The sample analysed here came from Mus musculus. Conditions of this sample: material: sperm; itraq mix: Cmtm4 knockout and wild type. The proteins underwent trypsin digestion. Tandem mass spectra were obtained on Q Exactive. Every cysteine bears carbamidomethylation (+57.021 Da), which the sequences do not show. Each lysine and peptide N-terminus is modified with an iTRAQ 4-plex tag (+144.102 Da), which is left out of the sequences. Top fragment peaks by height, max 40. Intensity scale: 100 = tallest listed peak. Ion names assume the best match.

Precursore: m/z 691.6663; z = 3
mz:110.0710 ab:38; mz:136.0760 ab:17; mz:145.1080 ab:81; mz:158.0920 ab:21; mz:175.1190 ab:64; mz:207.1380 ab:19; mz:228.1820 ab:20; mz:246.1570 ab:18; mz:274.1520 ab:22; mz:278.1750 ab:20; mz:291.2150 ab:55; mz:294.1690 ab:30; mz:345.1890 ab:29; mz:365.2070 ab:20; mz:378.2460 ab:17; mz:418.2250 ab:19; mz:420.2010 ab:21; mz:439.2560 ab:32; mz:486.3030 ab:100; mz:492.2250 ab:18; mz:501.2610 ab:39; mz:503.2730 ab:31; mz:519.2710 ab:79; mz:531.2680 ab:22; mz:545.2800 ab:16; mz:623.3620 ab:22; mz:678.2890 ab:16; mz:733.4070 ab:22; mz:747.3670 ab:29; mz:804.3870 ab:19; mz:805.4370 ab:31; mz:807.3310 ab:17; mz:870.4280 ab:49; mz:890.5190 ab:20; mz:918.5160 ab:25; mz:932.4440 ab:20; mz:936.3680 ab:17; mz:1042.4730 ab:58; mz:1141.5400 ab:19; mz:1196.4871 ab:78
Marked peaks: 486.3030 y4, 145.1080 whole tag, 519.2710 b3, 175.1190 y1, 1042.4730 y9, 870.4280 y7, 501.2610 b3-H2O, 110.0710 Imm-H, 747.3670 b5, 623.3620 y5, 158.0920 y1-NH3, 932.4440 b7, 804.3870 b6, 1141.5400 y10, 418.2250 b2
Proposed peptides:
- ICTPMGQVGDSCHPLTR (confidence 99%)
Modifications: only the fixed ones
Elemental formula: C82[13C]3H141N26[15N]O27S3
Mass error: +2.3 ppm
Intensity explained: 51%
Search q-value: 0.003
Measured neutral mass: 2071.977 Da